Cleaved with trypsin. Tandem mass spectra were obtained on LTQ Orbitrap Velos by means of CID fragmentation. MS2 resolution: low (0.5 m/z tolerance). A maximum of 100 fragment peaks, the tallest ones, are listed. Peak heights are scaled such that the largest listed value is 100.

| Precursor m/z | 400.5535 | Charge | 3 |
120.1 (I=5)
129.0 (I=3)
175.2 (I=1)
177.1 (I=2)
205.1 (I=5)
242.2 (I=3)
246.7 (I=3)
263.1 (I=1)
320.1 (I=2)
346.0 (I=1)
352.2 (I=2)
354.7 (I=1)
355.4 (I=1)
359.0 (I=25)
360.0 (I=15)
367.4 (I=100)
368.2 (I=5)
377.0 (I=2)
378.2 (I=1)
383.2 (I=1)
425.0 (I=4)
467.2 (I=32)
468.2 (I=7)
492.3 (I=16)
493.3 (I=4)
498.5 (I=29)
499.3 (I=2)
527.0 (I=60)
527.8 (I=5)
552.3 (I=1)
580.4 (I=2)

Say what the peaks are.
492.3: y4; 246.7: y4 2+; 367.4: y6 2+; 425.0: y7 2+; 498.5: y8 2+; 527.0: y9 2+; 205.1: b2; 352.2: b3; 467.2: b4; 580.4: b5; 359.0: y6-NH3 2+; 468.2: b4 isotope; 493.3: y4 isotope

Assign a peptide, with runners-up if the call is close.
  FGFDLKPFTK (confidence 99%)

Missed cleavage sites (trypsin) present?
No, none.

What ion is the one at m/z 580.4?
m/z 580.4 is labelled b5, which refers to the first 5 residues (FGFDL), charge 1+.